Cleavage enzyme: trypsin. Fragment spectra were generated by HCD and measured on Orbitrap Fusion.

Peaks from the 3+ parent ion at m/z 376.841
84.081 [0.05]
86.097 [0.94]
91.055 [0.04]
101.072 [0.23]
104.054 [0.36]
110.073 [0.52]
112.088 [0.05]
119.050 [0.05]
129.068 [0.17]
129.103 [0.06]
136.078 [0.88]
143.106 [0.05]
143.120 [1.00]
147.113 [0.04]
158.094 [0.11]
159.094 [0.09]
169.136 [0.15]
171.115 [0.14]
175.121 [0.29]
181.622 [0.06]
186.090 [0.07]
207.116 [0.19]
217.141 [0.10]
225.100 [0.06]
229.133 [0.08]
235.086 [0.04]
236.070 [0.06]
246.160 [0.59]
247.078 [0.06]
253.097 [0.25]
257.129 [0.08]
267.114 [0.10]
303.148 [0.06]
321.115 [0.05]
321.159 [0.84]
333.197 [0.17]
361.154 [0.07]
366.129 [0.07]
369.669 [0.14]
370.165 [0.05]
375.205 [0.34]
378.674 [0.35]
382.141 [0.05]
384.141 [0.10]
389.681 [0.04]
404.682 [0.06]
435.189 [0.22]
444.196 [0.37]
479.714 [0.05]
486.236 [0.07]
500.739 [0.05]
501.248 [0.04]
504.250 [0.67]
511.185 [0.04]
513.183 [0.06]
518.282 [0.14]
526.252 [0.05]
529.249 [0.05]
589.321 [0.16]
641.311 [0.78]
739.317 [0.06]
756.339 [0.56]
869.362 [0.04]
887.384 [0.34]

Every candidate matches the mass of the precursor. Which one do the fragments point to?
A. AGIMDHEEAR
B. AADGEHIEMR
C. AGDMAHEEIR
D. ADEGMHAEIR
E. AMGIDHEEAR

A (AGIMDHEEAR). Series b and y, matched ions: 13 for A, 2 for B, 4 for C, 3 for D and 9 for E.

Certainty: almost certain, 99%
Fragment ions:
mz,ion
86.097,Imm-L/I
101.072,a(2)+
104.054,Imm-M
110.073,Imm-H
112.088,Imm-R-NH3
129.068,b(2)+
143.120,int(GI-CO)
158.094,y(1)-NH3+
171.115,int(GI)
175.121,y(1)+
225.100,int(DH-CO)
229.133,y(2)-NH3+
246.160,y(2)+
247.078,int(MD)
253.097,int(DH)
267.114,int(HE)
321.159,y(5)++
369.669,y(6)-H2O++
375.205,y(3)+
378.674,y(6)++
382.141,int(DHE)
384.141,int(MDH)
435.189,y(7)-H2O++
444.196,y(7)++
486.236,y(4)-H2O+
500.739,y(8)++
504.250,y(4)+
511.185,int(DHEE)
513.183,int(MDHE)
529.249,y(9)++
641.311,y(5)+
739.317,y(6)-NH3+
756.339,y(6)+
887.384,y(7)+